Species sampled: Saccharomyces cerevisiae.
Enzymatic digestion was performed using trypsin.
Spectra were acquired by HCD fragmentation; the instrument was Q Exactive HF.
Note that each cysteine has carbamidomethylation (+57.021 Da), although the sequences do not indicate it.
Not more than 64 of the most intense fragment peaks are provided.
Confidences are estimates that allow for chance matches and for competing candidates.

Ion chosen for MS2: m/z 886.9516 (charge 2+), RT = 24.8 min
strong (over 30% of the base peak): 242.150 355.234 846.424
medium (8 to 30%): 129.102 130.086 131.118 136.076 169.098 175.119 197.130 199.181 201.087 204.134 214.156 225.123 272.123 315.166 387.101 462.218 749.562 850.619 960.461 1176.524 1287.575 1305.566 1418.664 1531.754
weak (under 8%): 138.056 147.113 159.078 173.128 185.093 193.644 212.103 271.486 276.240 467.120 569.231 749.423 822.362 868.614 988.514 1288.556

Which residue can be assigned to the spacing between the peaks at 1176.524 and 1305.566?
Difference 129.042, in line with glutamate (E) (residue mass 129.043).

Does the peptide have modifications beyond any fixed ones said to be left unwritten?
No modifications to list.

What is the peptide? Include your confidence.
1) IQLIESENPSSIEEGK | 99%

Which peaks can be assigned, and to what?
- y1-H2O, 129.102
- y1-NH3, 130.086
- y1, 147.113
- internal PS, 185.093
- y2, 204.134
- internal NP, 212.103
- a2, 214.156
- b2-NH3, 225.123
- b2, 242.150
- internal PSS, 272.123
- y3-H2O, 315.166
- b3, 355.234
- y4, 462.218
- y8, 846.424
- y9, 960.461
- y11, 1176.524
- y12-H2O, 1287.575
- y12-NH3, 1288.556
- y12, 1305.566
- y13, 1418.664
- y14, 1531.754

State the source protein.
High affinity cysteine transporter (YCT1, Q12235), residues 491 to 506.

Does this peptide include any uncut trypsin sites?
Zero.

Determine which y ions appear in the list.
y1, y2, y4, y8, y9, y11, y12, y13 and y14.